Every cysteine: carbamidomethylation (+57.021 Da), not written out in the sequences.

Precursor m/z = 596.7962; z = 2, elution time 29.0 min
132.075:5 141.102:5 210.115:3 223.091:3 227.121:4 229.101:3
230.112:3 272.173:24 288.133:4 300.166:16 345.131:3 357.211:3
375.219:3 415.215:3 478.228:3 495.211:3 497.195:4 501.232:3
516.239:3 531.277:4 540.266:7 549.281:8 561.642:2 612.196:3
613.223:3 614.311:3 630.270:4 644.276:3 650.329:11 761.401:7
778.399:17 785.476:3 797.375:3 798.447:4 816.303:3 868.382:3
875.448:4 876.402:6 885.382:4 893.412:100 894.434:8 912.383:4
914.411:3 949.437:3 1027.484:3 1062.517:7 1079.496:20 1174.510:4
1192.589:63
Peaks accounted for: 375.219 y3 +EVK, 549.281 y5 +SS, 650.329 y6 +T, 778.399 y7 +Q, 893.412 y8 +D, 1079.496 y9 +W, 300.166 b2 +LW, 357.211 y3-18, 531.277 y5-18, 876.402 y8-17, 272.173 a2, 230.112 internal-QT
Top candidate: LWDQTSSEVK
Estimated probability: 99%
Alternative assignments: none
Molecular formula: C52H81N13O19; Monoisotopic mass: 1191.5772 Da; Precursor error: +0.6 ppm; Backbone bonds with an ion: 6 of 9; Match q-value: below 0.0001; Protein: Retinol dehydrogenase 7 (Rdh7, O88451); Location: 225-234

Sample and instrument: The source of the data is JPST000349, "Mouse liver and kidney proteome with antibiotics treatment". The sample originates from Mus musculus. Digestion was done with trypsin. Data acquired on TripleTOF 5600.